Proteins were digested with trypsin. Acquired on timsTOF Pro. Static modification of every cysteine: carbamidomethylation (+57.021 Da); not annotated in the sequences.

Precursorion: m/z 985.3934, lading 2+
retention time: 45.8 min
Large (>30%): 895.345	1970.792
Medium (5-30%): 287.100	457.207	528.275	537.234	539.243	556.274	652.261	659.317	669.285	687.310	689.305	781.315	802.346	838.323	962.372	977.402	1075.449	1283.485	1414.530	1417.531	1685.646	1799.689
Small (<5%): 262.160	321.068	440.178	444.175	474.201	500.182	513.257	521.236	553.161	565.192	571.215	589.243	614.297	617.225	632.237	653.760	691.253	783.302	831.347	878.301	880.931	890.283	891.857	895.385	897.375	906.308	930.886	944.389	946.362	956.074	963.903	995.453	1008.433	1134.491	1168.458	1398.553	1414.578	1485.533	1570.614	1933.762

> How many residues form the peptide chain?
A total of 18 residues.

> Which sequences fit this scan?
AVNDGVMDCLGGEDEM[Oxidation]NK
How sure: 90%
Could also be: none close

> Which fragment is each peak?
y(4) (537.234), y(5) +D (652.261), y(6) +E (781.315), y(7) +G (838.323), y(8) +G (895.345), y(9) +L (1008.433), y(10) +C (1168.458), y(11) +D (1283.485), y(12) +M (1414.530), y(14) +GV (1570.614), y(15) +D (1685.646), y(16) +N (1799.689), b(5) (457.207), b(6) +V (556.274), b(7) +M (687.310), b(8) +D (802.346), b(9) +C (962.372), b(10) +L (1075.449), y(8)-CH4SO (831.347), b(5)-NH3 (440.178), b(6)-NH3 (539.243), a(6) (528.275), a(7) (659.317), NDG internal (287.100)

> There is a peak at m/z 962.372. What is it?
m/z 962.372 = b(9); the first 9 residues (AVNDGVMDC), charge 1+.

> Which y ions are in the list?
y4, y5, y6, y7, y8, y9, y10, y11, y12, y14, y15 and y16.

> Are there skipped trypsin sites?
No missed sites.